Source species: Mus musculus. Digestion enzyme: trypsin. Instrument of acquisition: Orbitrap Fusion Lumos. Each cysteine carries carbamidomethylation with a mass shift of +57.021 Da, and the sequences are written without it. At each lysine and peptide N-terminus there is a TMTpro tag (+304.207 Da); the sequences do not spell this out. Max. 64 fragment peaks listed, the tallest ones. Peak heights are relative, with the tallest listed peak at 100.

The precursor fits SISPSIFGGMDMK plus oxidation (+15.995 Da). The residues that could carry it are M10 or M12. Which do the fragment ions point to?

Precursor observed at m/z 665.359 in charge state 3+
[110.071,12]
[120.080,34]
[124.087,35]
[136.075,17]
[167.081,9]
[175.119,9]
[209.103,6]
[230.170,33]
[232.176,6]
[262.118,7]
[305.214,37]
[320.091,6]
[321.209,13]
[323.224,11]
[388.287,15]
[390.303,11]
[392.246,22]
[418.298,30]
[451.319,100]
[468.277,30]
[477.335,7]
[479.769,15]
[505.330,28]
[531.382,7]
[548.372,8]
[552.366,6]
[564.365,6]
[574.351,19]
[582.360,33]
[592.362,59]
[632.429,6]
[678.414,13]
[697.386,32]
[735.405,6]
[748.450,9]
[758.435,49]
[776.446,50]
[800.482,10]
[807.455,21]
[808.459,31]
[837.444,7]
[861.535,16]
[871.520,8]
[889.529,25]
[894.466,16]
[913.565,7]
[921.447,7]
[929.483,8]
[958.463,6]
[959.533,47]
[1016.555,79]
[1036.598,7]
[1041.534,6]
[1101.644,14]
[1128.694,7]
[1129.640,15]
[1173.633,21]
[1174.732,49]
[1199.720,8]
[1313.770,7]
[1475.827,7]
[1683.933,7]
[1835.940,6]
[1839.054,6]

Localized to M10: SISPSIFGGM(ox)DMK. Putting the modification on M10 matches y2+ at 582.360 and y3+ at 697.386; putting it on M12 does not.

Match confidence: 0.99
Peak labels: imm. F 120.080, internal-FGG 262.118, tag ion 305.214, internal-GM(ox)D 320.091, b1+ 392.246, y1+ 451.319, a2+ 477.335, b2+ 505.330, a3+ 564.365, b3-H2O+ 574.351, y2+ 582.360, b3+ 592.362, y3+ 697.386, a5+ 748.450, b5-H2O+ 758.435, b5+ 776.446, y5-CH4SO+ 837.444, a6+ 861.535, b6-H2O+ 871.520, b6+ 889.529, y6-CH4SO+ 894.466, y6+ 958.463, b7+ 1036.598, y7-CH4SO+ 1041.534